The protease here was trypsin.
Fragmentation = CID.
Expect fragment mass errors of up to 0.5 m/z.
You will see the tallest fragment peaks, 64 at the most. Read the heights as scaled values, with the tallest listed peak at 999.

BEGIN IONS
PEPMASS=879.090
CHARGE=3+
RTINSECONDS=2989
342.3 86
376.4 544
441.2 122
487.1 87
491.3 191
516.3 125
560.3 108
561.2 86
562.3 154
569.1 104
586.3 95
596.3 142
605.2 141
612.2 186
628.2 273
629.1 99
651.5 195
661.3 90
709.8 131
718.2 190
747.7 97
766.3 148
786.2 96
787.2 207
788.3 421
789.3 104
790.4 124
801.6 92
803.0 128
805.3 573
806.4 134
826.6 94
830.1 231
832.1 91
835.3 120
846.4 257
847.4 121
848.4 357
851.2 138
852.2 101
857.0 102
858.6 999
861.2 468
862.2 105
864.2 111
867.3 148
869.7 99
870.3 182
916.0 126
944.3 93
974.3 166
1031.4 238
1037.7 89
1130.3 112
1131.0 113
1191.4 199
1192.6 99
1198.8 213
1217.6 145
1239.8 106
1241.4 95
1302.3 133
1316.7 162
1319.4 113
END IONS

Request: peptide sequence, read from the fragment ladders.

The precursor at m/z 879.090 with charge 3+ has a neutral mass of 2634.248 Da.

Reading the y ions from the C-terminus, with water plus a proton (19.018) as the start:
y1 376.4: +357.4 = K(+229.16)
y2 491.3: +114.9 = D
y3 628.2: +136.9 = H
y4 788.3: +160.1 = C(+57.02)
y5 974.3: +186.0 = W
y6 1031.4: +57.1 = G
y7 1191.4: +160.0 = C(+57.02)
y8 1319.4: +128.0 = Q
Delta mass, final y ion to intact peptide (MH+): 1315.9 = an open gap

b series, read from the N-terminus, beginning at a proton (1.007):
b? 605.2: +604.2 = an open gap
b? 718.2: +113.0 = L/I
b? 805.3: +87.1 = S
b? 1217.6: +412.3 = an open gap
b? 1316.7: +99.1 = V

That gives {604.2}LS{412.3}VQC(+57.02)GWC(+57.02)HDK(+229.16); these steps do not settle the rest. Read L as L or I.

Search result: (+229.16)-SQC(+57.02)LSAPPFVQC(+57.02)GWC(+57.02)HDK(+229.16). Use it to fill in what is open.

604.2 = (+229.16)-SQC(+57.02) (calculated 604.284)
412.3 = APPF (calculated 412.211)
Its calculated mass is 2634.255 Da, and the precursor gives 2634.248.

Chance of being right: 0.99
Fragment matches:
376.4: y_1
491.3: y_2
516.3: y_6^2
596.3: y_7^2
605.2: b_3
628.2: y_3
629.1: y_3 13C
709.8: y_9^2
718.2: b_4
788.3: y_4
789.3: y_4 13C
803.0: b_12^2
805.3: b_5
806.4: b_5 13C
848.4: a_6
916.0: y_13^2
974.3: y_5
1031.4: y_6
1130.3: b_17^2
1191.4: y_7
1217.6: b_9
1316.7: b_10
1319.4: y_8